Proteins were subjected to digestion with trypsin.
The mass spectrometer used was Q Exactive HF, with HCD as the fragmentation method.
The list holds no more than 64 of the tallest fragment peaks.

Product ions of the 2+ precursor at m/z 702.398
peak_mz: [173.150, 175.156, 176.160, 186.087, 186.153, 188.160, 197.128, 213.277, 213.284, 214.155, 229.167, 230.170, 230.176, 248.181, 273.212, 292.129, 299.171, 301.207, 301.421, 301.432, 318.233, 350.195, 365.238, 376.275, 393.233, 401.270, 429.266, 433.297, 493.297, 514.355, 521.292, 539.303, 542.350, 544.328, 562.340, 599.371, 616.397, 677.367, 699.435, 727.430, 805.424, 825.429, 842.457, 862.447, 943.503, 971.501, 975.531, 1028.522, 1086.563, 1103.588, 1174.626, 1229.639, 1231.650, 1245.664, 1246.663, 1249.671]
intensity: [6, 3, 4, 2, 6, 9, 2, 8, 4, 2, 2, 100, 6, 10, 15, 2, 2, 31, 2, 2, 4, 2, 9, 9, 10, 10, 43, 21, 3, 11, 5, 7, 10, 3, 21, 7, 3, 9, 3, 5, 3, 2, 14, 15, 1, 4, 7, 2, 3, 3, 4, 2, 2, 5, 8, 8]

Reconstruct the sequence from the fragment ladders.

At charge 2+, a precursor m/z of 702.398 gives a neutral mass of 1402.781 Da.

y-ion series, C-terminus onward, starting at 19.018 (water plus a proton):
y1 376.275: +357.257 = K(+229.16)
y2 433.297: +57.022 = G
y3 562.340: +129.043 = E
y4 677.367: +115.027 = D
y5 805.424: +128.057 = Q
y6 862.447: +57.023 = G
y7 975.531: +113.084 = L/I
y8 1103.588: +128.057 = Q
What is left from the last y ion to MH+: 300.20 = A with the terminal +229.16

The b ions, taken from the N-terminus, build up from a proton (1.007):
b1 301.207: +300.200 = A with the terminal +229.16
b2 429.266: +128.059 = Q
b3 542.350: +113.084 = L/I
b4 599.371: +57.021 = G
b5 727.430: +128.059 = Q
b6 842.457: +115.027 = D
b7 971.501: +129.044 = E
b8 1028.522: +57.021 = G
Delta (MH+ - H2O - last b): 357.26 = K(+229.16)

The matching peptide is [+229.1629]-AQLGQDEGK[+229.1629]; 1402.782 Da is its calculated mass. The mass differences alone cannot distinguish L from I.

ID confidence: confident
Peak identities:
m/z 186.087: int(GQ)
m/z 230.170: intact tag
m/z 273.212: a1
m/z 299.171: int(QLG)
m/z 301.207: b1
m/z 376.275: y1
m/z 401.270: a2
m/z 429.266: b2
m/z 433.297: y2
m/z 514.355: a3
m/z 542.350: b3
m/z 544.328: y3-H2O
m/z 562.340: y3
m/z 599.371: b4
m/z 677.367: y4
m/z 699.435: a5
m/z 727.430: b5
m/z 805.424: y5
m/z 825.429: b6-NH3
m/z 842.457: b6
m/z 862.447: y6
m/z 943.503: a7
m/z 971.501: b7
m/z 975.531: y7
m/z 1028.522: b8
m/z 1086.563: y8-NH3
m/z 1103.588: y8